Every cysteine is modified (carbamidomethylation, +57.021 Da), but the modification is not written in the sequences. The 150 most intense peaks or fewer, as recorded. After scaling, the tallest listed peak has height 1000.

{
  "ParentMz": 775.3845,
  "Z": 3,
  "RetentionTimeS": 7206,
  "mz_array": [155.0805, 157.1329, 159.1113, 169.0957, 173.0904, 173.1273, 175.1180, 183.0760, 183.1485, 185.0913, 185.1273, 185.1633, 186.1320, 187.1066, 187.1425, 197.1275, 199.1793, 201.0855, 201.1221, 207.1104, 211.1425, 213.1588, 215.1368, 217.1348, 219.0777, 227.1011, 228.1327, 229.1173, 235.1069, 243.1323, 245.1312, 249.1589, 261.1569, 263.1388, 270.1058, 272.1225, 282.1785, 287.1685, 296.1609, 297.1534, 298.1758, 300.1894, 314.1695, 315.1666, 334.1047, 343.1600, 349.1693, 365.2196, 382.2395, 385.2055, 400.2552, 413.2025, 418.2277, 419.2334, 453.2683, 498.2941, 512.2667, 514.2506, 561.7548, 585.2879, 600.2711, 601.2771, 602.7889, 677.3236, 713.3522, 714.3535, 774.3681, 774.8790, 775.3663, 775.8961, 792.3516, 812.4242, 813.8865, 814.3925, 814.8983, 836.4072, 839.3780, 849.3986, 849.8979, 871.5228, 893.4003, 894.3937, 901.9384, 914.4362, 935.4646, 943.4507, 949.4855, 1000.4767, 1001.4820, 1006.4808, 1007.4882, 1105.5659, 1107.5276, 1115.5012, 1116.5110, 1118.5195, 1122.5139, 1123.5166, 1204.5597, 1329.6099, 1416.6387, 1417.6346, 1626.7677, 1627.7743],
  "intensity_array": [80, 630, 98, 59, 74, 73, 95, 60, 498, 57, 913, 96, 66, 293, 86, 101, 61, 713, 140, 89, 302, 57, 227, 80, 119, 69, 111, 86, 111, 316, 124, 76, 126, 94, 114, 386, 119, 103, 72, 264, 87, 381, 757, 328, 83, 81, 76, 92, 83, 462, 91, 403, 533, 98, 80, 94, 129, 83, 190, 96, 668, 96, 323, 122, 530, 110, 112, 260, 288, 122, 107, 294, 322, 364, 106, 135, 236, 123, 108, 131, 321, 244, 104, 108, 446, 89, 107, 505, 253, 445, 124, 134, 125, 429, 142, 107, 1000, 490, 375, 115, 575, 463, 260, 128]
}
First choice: LAEALEAPISDVDGMVIGGHSDK
ID confidence: secure
Molecular formula: C99H162N26O36S | Mass error: -2.1 ppm | Backbone bonds with an ion: 16 of 22 | Measured neutral mass: 2323.132 Da
Identified fragments: 185.1273 -> b2, 314.1695 -> b3, 600.2711 -> y6, 157.1329 -> a2, 1416.6387 -> y14, 713.3522 -> y7, 1000.4767 -> y10, 1417.6346 -> y14 isotope, 385.2055 -> b4, 1115.5012 -> y11, 413.2025 -> PISD internal, 272.1225 -> y5++, 814.3925 -> y16++ isotope, 813.8865 -> y16++, 812.4242 -> y8, 1626.7677 -> y16, 1001.4820 -> y10 isotope, 1116.5110 -> y11 isotope, 512.2667 -> PISDV internal, 1627.7743 -> y16 isotope, 849.3986 -> y17++, 282.1785 -> API internal, 1329.6099 -> y13, 228.1327 -> IGG internal, 235.1069 -> y4-NH3++, 714.3535 -> y7 isotope, 849.8979 -> y17++ isotope, 814.8983 -> y16++ 2nd isotope, 601.2771 -> y6 isotope, 498.2941 -> b5, 943.4507 -> y9, 298.1758 -> PIS internal, 349.1693 -> y3, 296.1609 -> b3-H2O, 186.1320 -> b2 isotope

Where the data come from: Proteins were digested with trypsin. Measured on Q Exactive.